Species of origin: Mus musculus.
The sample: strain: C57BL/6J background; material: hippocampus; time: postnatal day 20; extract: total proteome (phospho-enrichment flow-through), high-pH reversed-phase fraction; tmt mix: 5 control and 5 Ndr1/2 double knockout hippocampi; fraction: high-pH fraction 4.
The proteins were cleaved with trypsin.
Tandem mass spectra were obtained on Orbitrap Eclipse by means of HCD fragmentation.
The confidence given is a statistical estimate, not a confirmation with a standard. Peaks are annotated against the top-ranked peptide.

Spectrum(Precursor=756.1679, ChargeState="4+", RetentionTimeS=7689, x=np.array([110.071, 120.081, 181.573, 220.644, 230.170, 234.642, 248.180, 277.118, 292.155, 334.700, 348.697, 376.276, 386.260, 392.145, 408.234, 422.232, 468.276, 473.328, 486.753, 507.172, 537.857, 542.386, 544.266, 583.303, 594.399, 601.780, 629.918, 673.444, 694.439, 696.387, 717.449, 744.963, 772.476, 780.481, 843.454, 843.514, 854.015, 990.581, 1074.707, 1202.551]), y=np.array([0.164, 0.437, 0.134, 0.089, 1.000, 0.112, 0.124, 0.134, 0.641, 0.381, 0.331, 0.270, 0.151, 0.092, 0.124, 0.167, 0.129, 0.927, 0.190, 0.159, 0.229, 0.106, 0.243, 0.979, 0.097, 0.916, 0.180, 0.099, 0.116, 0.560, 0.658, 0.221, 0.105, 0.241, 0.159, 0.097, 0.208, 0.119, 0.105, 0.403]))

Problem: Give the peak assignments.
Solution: 376.276: y_1 +K(tmt) | 473.328: y_2 +P | 717.449: y_4 +PF | 1074.707: y_5 +K(tmt) | 537.857: y_5^2 | 594.399: y_6^2 +I | 629.918: y_7^2 +A | 694.439: y_8^2 +E | 744.963: y_9^2 +T | 780.481: y_10^2 +A | 854.015: y_11^2 +F | 468.276: b_2 +(tmt)-TH | 234.642: b_2^2 | 583.303: b_3 +D | 292.155: b_3^2 | 696.387: b_4 +I | 348.697: b_4^2 | 843.454: b_5 +F | 422.232: b_5^2 | 486.753: b_6^2 +E | 544.266: b_7^2 +D | 1202.551: b_8 +D | 601.780: b_8^2 | 277.118: internal-FE | 392.145: internal-FED | 507.172: internal-FEDD | 542.386: internal-AIK(tmt) | 110.071: imm H | 120.081: imm F | 230.170: tag ion

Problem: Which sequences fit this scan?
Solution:
- (tmt)-THDIFEDDIFATEAIK(tmt)PFPK(tmt) [almost certain]

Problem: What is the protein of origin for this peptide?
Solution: WASH complex subunit 2 (Washc2, Q6PGL7), residues 1224 to 1243.

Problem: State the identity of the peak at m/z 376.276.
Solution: The peak at m/z 376.276 is the ion y_1, which here means the last residue (K), charge 1+.